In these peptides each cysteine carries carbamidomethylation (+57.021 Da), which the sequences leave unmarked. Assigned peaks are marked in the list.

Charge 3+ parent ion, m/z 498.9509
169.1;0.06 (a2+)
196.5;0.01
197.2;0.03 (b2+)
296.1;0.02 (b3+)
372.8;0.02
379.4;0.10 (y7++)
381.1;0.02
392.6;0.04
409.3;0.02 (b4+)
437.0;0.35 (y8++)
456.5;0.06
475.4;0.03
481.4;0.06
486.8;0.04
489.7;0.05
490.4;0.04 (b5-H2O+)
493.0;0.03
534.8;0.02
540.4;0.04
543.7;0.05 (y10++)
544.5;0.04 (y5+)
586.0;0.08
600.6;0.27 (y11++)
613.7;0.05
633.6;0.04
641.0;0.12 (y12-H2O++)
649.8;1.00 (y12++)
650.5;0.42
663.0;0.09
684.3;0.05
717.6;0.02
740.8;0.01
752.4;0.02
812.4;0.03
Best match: [Delta:H(2)C(2)]-AVVIVDDRGRPSGK
ID confidence: less likely
Measured neutral mass: 1493.831 Da

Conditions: Origin (species): Homo sapiens. The sample: strain: MCF-7; material: cells; extract: immunoprecipitate, in-gel trypsin digest. Proteins were proteolysed with trypsin. Fragment m/z values are accurate only to about 0.5.